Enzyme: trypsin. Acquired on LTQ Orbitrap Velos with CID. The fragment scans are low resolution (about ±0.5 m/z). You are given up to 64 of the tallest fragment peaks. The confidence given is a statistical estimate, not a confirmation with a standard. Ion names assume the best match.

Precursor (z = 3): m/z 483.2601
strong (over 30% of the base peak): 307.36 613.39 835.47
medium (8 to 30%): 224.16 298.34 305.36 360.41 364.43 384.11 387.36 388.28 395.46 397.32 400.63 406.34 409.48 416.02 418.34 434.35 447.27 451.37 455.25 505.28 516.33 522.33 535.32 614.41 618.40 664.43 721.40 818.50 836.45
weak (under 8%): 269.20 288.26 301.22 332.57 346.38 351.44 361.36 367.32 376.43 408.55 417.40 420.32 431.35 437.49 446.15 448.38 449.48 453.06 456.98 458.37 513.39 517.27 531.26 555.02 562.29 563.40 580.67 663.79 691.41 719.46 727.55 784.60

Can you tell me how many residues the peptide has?
Peptide length = 10 residues.

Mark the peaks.
y2: 288.26
y5-H2O 2+: 298.34
y5 2+: 307.36
y6 2+: 364.43
y3: 387.36
b1: 406.34
b5-H2O 2+: 409.48
b5 2+: 418.34
y4: 516.33
b7 2+: 531.26
b2: 535.32
y5: 613.39
y5 13C: 614.41
b3: 664.43
b4: 721.40
y6: 727.55
y7: 784.60
b5: 835.47
b5 13C: 836.45

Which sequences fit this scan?
[iTRAQ8plex]-TEEGNPEVLR
Estimated confidence: secure
Lower-ranked matches: none

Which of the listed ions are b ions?
b1, b2, b3, b4, b5 and b7.

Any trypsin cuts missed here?
Count: 0.